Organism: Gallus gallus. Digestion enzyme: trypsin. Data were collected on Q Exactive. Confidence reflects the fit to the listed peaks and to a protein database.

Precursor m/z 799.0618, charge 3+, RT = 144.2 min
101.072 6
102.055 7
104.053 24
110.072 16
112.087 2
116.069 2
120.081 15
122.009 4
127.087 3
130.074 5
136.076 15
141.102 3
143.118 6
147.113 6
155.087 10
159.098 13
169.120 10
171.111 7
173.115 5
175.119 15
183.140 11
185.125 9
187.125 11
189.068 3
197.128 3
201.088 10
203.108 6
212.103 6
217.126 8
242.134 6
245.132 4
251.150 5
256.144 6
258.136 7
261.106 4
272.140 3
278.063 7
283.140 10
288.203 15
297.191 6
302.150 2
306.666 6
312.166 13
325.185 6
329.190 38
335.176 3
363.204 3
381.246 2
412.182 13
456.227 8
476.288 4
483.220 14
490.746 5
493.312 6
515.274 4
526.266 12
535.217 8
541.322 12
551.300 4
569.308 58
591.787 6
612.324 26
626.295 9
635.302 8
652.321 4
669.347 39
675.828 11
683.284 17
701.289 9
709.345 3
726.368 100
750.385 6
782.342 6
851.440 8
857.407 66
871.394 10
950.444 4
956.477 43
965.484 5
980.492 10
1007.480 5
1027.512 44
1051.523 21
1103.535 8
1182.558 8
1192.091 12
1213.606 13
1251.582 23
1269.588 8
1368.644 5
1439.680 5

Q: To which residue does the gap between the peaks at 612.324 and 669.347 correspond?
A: The match is glycine (G): gap 57.023, residue mass 57.021.

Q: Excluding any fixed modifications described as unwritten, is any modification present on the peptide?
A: Negative.

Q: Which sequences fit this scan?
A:
1) LMGPGLPGQEAMSVAVMGGPWPGR (confidence 0.99)

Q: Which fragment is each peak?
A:
726.368  y7
857.407  y8
569.308  b6
1027.512  y10
956.477  y9
669.347  y6
329.190  y3
612.324  y5
104.053  immonium M
1251.582  b13-H2O
1051.523  b11
175.119  y1
483.220  int(PGQEA)
1213.606  y12
312.166  y3-NH3
412.182  int(PGQE)
980.492  b10
283.140  int(PGQ)
201.088  int(EA)
1182.558  b12
456.227  b5
851.440  b9
1269.588  b13
171.111  int(GL)
102.055  immonium E
258.136  y4++
212.103  int(GPG)
101.072  immonium Q
306.666  y5++
325.185  int(GPGL)
143.118  int(GL-CO)
1368.644  b14
1439.680  b15
551.300  b6-H2O
245.132  b2
515.274  y4
652.321  y6-NH3
709.345  y7-NH3
189.068  int(MG)
335.176  y6++
112.087  immonium R-NH3
302.150  b3